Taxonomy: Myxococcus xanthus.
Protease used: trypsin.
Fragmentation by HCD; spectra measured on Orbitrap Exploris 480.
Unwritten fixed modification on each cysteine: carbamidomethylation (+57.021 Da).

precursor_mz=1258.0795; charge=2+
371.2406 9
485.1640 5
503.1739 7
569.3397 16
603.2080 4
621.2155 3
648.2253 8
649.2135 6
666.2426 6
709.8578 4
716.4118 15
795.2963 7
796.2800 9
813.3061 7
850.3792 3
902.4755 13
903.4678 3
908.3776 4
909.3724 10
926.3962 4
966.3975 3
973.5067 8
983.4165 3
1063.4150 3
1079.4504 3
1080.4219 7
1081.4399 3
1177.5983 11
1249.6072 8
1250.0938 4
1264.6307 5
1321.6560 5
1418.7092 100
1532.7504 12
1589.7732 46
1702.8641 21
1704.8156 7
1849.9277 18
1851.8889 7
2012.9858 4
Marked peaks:
  371.2406 y3
  485.1640 b5-H2O
  503.1739 b5
  569.3397 y5
  648.2253 b6-H2O
  649.2135 b6-NH3
  666.2426 b6
  709.8578 y14^2
  716.4118 y6
  795.2963 b7-H2O
  796.2800 b7-NH3
  813.3061 b7
  902.4755 y8
  908.3776 b8-H2O
  909.3724 b8-NH3
  926.3962 b8
  973.5067 y9
  983.4165 b9
  1079.4504 b10-H2O
  1080.4219 b10-NH3
  1177.5983 y11
  1264.6307 y12
  1321.6560 y13
  1418.7092 y14
  1532.7504 y15
  1589.7732 y16
  1702.8641 y17
  1849.9277 y18
  2012.9858 y19
Rank 1: DDGNTYFLGNPGSGFAGEFPTPVR
Confidence in the match: very high
Next best: none close
PTMs: none
Backbone bonds with an ion: 14 of 23
Observed mass: 2514.144 Da
Order taken from the database: D1-T5, G14-F15, G17-E18, P20-T21, P22-R24